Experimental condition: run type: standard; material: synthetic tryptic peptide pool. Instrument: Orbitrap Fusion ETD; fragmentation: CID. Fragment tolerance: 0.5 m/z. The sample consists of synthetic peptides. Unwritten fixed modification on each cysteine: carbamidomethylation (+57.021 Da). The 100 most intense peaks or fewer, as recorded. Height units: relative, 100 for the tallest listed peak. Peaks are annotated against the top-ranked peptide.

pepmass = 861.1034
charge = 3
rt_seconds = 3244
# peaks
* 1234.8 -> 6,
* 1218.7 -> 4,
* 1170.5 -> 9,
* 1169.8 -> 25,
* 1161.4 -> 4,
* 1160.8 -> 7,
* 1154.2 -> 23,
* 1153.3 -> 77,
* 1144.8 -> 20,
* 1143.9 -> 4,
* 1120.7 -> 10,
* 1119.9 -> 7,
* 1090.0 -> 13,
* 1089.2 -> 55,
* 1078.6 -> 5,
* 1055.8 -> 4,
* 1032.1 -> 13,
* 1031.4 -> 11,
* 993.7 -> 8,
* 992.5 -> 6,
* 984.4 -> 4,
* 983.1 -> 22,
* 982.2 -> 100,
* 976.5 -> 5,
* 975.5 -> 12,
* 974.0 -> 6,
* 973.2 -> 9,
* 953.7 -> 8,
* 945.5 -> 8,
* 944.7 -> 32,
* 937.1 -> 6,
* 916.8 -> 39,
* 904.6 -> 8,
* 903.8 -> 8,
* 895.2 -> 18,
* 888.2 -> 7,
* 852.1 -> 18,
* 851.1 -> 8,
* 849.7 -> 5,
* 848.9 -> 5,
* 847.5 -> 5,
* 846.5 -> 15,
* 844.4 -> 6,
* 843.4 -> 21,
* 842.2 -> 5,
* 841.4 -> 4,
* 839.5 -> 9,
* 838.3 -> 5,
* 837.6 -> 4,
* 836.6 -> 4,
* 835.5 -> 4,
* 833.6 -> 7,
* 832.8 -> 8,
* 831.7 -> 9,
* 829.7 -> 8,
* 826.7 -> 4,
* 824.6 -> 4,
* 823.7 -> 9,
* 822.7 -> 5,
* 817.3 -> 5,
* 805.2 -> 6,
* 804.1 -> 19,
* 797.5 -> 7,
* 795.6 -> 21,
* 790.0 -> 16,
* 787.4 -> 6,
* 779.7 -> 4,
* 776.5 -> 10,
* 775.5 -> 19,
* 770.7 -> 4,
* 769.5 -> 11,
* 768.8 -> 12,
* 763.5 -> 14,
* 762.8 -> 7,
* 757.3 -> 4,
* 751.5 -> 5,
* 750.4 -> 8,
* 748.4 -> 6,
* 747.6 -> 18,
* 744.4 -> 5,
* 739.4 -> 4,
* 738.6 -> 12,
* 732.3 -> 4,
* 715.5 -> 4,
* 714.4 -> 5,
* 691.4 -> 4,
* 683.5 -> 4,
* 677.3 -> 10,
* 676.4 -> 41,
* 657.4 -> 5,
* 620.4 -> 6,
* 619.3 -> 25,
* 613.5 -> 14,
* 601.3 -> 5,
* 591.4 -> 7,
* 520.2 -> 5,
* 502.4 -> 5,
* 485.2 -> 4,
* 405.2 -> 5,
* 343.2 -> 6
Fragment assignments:
343.2: y3+
676.4: y6+
775.5: y7+
975.5: y9+
613.5: y11++
916.8: y16++
1031.4: y18++
1089.2: y19++
1153.3: y20++
823.7: y21+++
405.2: b3+
520.2: b4+
750.4: b6+
992.5: b8+
747.6: b12++
804.1: b13++
1169.8: b20++
732.3: b6-H2O+
944.7: b16-H2O++
619.3: y5+ or b5+
738.6: y13++ or b12-H2O++
973.2: b17-H2O++ or y17-H2O++
982.2: y17++ or b17++
677.3: y6+ 13C
776.5: y7+ 13C
976.5: y9+ 13C
Call: LYQDVMLENYSHLLSVGFEVPK [99%]
Molecular formula: C119H181N27O35S; Calculated mass: 2580.2934 Da; Intensity explained: 50%; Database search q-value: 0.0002